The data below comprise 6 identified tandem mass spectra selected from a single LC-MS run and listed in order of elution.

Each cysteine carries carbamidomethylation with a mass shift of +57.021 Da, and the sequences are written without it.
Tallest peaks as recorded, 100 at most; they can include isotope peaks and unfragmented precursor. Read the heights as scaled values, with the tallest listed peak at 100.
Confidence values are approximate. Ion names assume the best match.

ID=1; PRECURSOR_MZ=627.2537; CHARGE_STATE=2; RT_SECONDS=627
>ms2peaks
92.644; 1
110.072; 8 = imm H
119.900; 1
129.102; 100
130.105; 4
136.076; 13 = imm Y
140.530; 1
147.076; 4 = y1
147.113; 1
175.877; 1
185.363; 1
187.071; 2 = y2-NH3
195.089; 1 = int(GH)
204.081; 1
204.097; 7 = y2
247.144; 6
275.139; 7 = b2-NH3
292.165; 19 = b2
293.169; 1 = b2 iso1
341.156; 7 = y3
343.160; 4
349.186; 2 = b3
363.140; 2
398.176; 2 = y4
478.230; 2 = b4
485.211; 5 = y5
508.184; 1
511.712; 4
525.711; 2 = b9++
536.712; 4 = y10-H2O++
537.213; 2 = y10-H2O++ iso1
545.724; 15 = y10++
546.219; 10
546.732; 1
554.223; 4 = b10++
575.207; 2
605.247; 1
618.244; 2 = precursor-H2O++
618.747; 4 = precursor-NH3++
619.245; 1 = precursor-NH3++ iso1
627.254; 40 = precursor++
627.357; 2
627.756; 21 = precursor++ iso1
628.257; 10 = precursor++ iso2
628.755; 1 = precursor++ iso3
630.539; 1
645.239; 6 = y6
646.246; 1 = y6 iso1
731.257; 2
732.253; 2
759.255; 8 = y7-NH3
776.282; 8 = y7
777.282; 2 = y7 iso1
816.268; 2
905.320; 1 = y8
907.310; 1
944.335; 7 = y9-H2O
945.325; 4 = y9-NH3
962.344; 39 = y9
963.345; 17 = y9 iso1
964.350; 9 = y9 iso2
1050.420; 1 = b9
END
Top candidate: YKGEMCSGHGQ - 0.99
Chemical formula: C50H76N16O18S2
Order not fixed by the main ion series: none

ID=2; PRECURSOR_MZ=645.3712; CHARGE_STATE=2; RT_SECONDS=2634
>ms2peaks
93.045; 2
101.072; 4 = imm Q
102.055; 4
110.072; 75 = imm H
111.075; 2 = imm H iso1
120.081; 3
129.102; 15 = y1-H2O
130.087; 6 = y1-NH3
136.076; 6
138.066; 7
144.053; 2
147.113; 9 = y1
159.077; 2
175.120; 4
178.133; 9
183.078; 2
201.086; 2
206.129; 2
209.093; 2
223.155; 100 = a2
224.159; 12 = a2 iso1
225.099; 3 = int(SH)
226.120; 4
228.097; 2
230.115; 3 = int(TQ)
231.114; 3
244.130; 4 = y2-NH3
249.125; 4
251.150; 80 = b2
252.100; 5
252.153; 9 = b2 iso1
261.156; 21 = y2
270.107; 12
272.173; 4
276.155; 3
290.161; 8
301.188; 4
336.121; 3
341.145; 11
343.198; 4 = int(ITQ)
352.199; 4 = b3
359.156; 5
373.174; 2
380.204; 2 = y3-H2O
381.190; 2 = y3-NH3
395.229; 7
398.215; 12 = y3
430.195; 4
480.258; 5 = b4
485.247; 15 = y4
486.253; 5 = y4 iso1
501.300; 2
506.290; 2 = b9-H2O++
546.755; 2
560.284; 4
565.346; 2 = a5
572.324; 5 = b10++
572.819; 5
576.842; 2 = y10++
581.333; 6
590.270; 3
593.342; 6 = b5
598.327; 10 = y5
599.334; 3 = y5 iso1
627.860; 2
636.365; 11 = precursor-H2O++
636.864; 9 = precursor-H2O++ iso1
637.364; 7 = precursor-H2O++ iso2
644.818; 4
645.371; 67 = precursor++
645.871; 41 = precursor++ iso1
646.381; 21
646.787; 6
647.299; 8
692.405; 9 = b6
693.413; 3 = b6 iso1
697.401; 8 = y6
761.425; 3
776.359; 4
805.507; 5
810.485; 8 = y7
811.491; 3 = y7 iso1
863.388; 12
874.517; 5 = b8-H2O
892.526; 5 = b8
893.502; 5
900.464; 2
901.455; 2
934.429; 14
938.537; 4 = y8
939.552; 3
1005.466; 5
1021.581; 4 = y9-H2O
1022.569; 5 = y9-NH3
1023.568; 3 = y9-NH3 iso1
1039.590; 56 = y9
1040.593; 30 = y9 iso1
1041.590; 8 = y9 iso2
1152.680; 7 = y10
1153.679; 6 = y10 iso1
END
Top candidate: HITQLVLSHNK - 0.99
Chemical formula: C57H96N18O16
Order not fixed by the main ion series: none

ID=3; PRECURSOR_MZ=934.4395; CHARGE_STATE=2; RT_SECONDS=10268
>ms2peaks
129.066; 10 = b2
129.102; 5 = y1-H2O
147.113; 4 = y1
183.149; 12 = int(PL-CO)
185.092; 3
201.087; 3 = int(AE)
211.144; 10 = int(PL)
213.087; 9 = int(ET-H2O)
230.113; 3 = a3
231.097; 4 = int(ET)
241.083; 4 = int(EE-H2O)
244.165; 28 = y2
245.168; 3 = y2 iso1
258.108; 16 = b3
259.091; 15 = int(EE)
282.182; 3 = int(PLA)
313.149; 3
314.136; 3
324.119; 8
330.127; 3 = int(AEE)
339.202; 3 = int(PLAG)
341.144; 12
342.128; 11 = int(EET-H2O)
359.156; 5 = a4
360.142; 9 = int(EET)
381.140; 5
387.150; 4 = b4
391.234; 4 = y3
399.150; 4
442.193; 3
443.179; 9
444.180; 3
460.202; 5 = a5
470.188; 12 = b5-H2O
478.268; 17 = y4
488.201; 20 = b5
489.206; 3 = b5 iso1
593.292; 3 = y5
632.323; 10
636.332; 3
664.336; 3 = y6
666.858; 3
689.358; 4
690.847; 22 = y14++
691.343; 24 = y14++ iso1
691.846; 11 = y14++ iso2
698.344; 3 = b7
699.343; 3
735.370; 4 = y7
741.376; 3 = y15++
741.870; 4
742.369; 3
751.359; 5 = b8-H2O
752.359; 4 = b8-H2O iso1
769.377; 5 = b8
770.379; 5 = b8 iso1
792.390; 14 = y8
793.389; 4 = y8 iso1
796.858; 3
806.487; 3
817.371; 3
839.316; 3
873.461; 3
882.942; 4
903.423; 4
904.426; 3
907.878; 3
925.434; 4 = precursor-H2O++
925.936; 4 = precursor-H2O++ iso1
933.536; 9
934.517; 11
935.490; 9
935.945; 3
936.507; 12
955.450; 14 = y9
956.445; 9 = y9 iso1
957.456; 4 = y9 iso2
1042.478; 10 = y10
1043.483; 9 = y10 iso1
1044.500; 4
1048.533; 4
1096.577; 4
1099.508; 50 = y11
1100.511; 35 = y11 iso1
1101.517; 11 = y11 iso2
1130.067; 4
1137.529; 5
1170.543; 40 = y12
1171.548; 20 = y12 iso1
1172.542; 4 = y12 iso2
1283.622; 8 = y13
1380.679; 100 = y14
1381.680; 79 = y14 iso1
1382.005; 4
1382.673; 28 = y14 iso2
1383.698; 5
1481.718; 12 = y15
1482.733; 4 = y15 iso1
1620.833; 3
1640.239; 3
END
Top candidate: GAEETPLAGSYGAADSFPK - 0.99
Chemical formula: C82H122N20O30
Order not fixed by the main ion series: G1-A2

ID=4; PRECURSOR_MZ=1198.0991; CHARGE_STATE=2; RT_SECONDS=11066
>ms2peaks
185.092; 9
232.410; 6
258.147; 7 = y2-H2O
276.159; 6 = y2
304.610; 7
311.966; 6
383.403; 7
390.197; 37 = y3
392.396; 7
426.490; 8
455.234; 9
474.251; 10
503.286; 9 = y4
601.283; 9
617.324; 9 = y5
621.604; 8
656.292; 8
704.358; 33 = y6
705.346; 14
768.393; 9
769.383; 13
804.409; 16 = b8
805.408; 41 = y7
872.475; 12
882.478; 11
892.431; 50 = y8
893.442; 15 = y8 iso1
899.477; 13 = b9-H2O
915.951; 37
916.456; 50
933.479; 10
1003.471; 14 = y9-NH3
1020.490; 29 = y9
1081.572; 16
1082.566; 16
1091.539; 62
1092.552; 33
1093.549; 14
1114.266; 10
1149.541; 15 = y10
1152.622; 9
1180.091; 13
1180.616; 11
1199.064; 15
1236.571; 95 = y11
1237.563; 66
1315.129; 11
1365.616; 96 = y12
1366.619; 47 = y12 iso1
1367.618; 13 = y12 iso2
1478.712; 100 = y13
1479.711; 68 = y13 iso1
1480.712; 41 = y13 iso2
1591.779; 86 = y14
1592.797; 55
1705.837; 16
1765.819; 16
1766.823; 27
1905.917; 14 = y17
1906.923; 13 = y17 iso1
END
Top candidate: VSTTTSNLLLESEQSTSNLNEK - 0.99
Chemical formula: C98H167N27O42
Order not fixed by the main ion series: V1-T5, S6-L8, E21-K22

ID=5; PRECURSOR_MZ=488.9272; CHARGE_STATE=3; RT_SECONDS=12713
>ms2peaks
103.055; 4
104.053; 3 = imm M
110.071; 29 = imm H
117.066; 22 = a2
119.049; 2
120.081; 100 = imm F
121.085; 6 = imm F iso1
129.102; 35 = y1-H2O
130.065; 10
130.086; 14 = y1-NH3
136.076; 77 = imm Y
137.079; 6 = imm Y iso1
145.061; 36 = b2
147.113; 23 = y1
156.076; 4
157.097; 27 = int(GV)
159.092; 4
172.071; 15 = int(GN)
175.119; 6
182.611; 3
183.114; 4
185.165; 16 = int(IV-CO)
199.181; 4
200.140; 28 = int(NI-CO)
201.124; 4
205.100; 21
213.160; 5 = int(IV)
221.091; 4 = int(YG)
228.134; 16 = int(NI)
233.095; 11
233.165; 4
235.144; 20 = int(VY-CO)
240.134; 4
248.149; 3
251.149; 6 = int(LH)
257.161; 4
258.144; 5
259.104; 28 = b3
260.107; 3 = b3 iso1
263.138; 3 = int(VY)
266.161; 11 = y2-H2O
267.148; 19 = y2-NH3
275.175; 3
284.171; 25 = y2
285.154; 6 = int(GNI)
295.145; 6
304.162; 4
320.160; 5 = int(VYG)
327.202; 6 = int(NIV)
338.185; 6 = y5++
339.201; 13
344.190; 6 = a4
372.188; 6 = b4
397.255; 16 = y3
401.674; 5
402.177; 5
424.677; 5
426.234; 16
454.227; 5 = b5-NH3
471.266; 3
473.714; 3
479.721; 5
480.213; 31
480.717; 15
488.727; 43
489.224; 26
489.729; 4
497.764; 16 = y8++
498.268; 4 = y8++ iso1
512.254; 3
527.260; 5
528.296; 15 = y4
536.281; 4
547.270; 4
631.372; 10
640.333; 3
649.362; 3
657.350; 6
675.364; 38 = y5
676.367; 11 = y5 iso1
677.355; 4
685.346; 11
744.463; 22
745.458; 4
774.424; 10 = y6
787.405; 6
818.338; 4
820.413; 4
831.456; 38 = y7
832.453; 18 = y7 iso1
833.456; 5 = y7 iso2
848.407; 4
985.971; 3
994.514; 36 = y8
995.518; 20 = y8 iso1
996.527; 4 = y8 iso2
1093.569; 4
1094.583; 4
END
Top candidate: SGNIVYGVFMLHK - 0.99
Chemical formula: C68H105N17O17S
Order not fixed by the main ion series: S1-G2

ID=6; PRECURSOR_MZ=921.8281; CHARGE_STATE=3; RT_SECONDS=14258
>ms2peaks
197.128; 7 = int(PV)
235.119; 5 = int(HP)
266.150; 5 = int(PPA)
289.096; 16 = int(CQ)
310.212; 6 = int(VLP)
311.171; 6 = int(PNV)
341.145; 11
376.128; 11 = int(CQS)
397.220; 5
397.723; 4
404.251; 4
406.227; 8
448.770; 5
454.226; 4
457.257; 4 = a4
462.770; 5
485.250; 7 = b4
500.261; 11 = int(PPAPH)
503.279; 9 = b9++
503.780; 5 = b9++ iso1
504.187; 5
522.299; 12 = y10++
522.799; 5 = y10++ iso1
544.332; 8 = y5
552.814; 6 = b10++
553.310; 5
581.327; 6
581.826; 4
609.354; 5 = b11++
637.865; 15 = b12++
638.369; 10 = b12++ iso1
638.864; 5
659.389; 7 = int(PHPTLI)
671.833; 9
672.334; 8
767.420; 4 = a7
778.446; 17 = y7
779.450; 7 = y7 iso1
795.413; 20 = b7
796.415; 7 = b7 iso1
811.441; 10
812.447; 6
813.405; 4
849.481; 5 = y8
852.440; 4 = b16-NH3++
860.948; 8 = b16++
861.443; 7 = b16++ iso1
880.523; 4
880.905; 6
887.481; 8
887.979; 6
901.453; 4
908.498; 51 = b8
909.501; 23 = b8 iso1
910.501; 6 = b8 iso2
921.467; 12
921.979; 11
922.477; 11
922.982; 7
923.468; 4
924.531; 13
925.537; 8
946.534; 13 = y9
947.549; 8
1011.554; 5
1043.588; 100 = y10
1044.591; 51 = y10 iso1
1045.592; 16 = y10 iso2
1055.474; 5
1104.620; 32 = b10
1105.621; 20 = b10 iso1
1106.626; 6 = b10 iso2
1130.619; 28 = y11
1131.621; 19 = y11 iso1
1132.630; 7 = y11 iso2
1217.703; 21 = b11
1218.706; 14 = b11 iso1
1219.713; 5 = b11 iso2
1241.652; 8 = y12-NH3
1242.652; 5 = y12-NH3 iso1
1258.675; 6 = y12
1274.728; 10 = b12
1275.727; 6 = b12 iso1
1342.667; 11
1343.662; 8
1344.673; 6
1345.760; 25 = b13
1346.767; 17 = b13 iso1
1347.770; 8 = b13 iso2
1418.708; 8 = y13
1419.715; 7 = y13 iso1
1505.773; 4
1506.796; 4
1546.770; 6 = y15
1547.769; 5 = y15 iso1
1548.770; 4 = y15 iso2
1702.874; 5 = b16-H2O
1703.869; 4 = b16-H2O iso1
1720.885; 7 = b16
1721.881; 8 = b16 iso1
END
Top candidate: IFSHPNVLPVLGACQSPPAPHPTLIT - 0.99
Chemical formula: C127H199N33O34S
Order not fixed by the main ion series: I1-H4, P5-V7, P20-H21, P22-T26

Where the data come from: Sample: Homo sapiens. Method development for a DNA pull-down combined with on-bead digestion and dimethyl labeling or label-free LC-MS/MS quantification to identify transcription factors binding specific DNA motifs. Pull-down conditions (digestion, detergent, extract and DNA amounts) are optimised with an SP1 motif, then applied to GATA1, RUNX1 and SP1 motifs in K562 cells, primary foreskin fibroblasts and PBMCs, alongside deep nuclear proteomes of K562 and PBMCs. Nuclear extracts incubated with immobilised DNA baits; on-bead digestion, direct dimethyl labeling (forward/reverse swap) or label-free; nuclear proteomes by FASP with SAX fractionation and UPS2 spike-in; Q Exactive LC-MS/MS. Recorded for this sample: material: peripheral blood mononuclear cell nuclear extract; treatment: none (nuclear proteome); extract: nuclear extract, FASP digest; method: label-free, SAX fractionation; fraction: SAX pH 8. Peptides were fragmented with HCD.